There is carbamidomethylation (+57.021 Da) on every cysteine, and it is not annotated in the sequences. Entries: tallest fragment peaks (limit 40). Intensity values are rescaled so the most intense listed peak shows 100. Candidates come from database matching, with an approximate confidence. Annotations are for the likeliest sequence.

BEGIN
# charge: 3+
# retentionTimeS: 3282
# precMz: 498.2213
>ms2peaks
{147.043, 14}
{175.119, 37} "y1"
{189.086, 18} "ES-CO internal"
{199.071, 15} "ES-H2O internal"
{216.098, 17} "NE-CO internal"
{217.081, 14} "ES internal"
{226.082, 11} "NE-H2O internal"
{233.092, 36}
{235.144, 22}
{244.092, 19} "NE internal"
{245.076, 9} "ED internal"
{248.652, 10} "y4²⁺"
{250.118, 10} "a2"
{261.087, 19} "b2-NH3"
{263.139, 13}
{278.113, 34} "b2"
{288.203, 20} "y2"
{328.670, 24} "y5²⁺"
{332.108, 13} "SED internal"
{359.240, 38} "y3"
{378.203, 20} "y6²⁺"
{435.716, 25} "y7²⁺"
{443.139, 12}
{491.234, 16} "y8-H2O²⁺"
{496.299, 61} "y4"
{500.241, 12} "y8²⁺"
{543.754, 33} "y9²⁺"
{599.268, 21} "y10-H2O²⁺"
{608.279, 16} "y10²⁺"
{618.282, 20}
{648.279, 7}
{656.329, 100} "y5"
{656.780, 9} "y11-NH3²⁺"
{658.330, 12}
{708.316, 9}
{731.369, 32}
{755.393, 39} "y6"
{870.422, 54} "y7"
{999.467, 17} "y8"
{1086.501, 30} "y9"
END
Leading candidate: YNESEDVCHAIR
Conf.: 0.99
PTMs: only the fixed ones
Mass error: +0.6 ppm
Backbone bonds with an ion: 10 of 11
Protein's organism: Bdellovibrio bacteriovorus
Observed mass: 1491.642 Da
Residues the ladder does not order: Y1-N2

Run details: The sample: organism: Bdellovibrio bacteriovorus; material: cells; extract: whole cell extract; method: Q Exactive, HCD, 120 min gradient. Protein cleavage by trypsin. Fragmentation = HCD.